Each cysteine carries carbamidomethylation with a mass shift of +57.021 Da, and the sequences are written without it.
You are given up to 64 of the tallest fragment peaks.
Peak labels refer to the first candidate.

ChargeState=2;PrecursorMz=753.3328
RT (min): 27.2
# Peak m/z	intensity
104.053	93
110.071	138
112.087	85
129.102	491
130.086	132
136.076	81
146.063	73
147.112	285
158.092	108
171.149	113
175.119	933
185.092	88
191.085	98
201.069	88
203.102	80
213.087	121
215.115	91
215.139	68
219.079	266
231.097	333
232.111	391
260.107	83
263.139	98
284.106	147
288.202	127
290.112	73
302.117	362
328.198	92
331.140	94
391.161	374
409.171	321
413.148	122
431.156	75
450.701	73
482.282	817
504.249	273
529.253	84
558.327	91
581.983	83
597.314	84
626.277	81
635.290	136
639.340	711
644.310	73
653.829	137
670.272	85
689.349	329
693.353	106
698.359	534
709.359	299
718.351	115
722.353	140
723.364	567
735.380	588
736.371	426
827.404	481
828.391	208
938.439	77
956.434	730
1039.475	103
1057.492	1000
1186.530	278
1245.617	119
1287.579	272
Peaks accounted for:
m/z 175.119: y1 +R
m/z 288.202: y2 +L
m/z 482.282: y4 +GH
m/z 597.314: y5 +D
m/z 698.359: y6 +T
m/z 827.404: y7 +E
m/z 956.434: y8 +E
m/z 1057.492: y9 +T
m/z 529.253: y9²⁺
m/z 1186.530: y10 +E
m/z 1287.579: y11 +T
m/z 219.079: b2 +MS
m/z 158.092: y1-NH3
m/z 938.439: y8-H2O
m/z 1039.475: y9-H2O
m/z 635.290: y11-H2O²⁺
m/z 201.069: b2-H2O
m/z 302.117: b3-H2O
m/z 431.156: b4-H2O
m/z 191.085: a2
m/z 203.102: TE-CO internal
m/z 213.087: TE-H2O internal
m/z 231.097: TE internal
m/z 104.053: imm M
m/z 110.071: imm H
m/z 112.087: imm R-NH3
Top hit: MSTETEETDGHLR
Confidence in the match: 99%
Mods: none
Chemical formula: C59H96N18O26S
Precursor mass error: +3.1 ppm
Intensity explained: 49%
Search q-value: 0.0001
Organism: Mus musculus
Order not shown by the fragments: M1-S2, G10-H11

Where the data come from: Species sampled: Mus musculus. Sample conditions: material: whole brain; genotype: microglia-specific Grb2 knockout (Cx3cr1-Cre Grb2 fl/fl); health: hydrocephalus. Proteolysis was carried out with trypsin. Fragmentation by HCD; spectra measured on Q Exactive Plus.